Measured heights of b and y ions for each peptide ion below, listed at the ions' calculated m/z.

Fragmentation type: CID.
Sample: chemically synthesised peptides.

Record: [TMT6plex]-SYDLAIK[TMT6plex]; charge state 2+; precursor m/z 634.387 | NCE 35
317.202 9 b1
376.276 29 y1
480.266 7 b2
489.360 21 y2
560.397 23 y3
595.292 100 b3
673.481 80 y4
708.377 15 b4
779.414 26 b5
788.508 10 y5
892.498 20 b6
951.571 10 y6

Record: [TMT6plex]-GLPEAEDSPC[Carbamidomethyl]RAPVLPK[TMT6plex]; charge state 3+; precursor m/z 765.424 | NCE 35
287.192 3 b1
376.276 2 y1
400.276 6 b2
473.328 14 y2
586.413 2 y3
626.371 5 b4
633.881 2 y9++
677.397 100 y10++
697.408 1 b5
721.351 6 b11++
734.911 10 y11++
756.869 2 b12++
782.534 4 y5
826.451 4 b6
834.951 8 y13++
853.571 4 y6
854.930 4 b14++
911.472 9 b15++
941.478 41 b7
947.998 20 y15++
1004.540 1 y16++
1028.510 3 b8

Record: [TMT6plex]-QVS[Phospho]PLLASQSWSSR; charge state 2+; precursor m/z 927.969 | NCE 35
349.183 1 y3
358.229 18 b1
457.297 12 b2
535.262 3 y4
616.325 1 y11++
622.294 9 y5
624.296 2 b3
699.824 3 y12++
721.348 1 b4
749.359 5 y13++
750.353 4 y6
834.432 93 b5
837.385 21 y7
908.422 25 y8
947.516 9 b6
1018.554 11 b7
1021.506 17 y9
1105.586 1 b8
1231.643 100 y11
1233.644 7 b9
1320.676 3 b10
1398.641 7 y12
1497.710 6 y13
1506.755 2 b11
1680.820 3 b13

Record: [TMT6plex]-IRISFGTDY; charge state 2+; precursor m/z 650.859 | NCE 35
297.108 1 y2
452.284 2 b6++
499.355 1 b2
502.808 2 b7++
560.322 100 b8++
958.463 1 y8
1004.609 1 b7
1119.636 1 b8

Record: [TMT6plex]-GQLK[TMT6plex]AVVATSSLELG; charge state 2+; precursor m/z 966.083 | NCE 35
528.334 6 b3
577.887 12 b7++
613.405 9 b8++
663.929 11 b9++
702.419 2 y12++
707.445 7 b10++
750.961 6 b11++
777.399 1 y8
807.503 6 b12++
872.024 100 b13++
876.467 1 y9
885.592 3 b4
928.567 53 b14++
956.629 4 b5
1055.698 5 b6
1154.766 8 b7
1225.803 3 b8
1326.851 2 b9

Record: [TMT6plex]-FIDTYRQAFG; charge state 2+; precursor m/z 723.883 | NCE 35
377.239 19 b1
421.711 3 y7++
422.203 1 y4
490.323 11 b2
513.284 13 b6++
535.767 7 y9++
577.314 11 b7++
578.305 6 y5
605.350 100 b3
612.832 7 b8++
686.367 39 b9++
706.397 24 b4
741.368 4 y6
842.416 91 y7
869.461 11 b5
957.442 14 y8
1025.562 3 b6
1070.526 14 y9

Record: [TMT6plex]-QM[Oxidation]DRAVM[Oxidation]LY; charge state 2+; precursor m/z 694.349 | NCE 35
473.753 25 b6++
515.738 25 y8++
547.270 50 b7++
603.812 100 b8++
620.291 50 b3
768.407 50 y6